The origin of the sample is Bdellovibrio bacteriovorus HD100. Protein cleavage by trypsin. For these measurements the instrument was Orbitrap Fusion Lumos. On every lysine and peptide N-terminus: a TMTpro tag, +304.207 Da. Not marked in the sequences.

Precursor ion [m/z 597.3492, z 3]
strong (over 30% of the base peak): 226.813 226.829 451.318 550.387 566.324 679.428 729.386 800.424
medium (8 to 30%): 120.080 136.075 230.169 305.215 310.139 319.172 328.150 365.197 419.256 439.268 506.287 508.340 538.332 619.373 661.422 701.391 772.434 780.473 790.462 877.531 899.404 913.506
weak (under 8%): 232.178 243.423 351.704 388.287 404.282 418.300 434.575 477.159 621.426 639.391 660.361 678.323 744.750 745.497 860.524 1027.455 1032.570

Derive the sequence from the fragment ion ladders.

Precursor m/z = 597.3492, charge = 3+, neutral mass = 1789.026 Da.

y series read C-terminus first; origin at water plus a proton (19.018):
y1 451.318: +432.300 = K(+304.21)
y2 550.387: +99.069 = V
y3 679.428: +129.041 = E
y4 780.473: +101.045 = T
y5 877.531: +97.058 = P
Between the last y ion and the whole peptide (MH+): 912.50 = an unassigned stretch

In the b series, reading runs from the N-terminus and begins at a proton (1.007):
b1 419.256: +418.249 = N with the terminal +304.21
b2 566.324: +147.068 = F
b3 729.386: +163.062 = Y
b4 800.424: +71.038 = A
b5 913.506: +113.082 = L/I

The peptide NFYALPTEVK is the match, with a theoretical mass of 1789.027 Da. The mass differences alone cannot distinguish L from I.

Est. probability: 99%
What each peak is: 451.318: y1, 550.387: y2, 679.428: y3, 780.473: y4, 877.531: y5, 439.268: y5²⁺, 419.256: b1, 566.324: b2, 729.386: b3, 800.424: b4, 913.506: b5, 661.422: y3-H2O, 538.332: a2, 701.391: a3, 772.434: a4, 310.139: int(PTE-H2O), 328.150: int(PTE), 120.080: imm. F, 136.075: imm. Y, 305.215: whole tag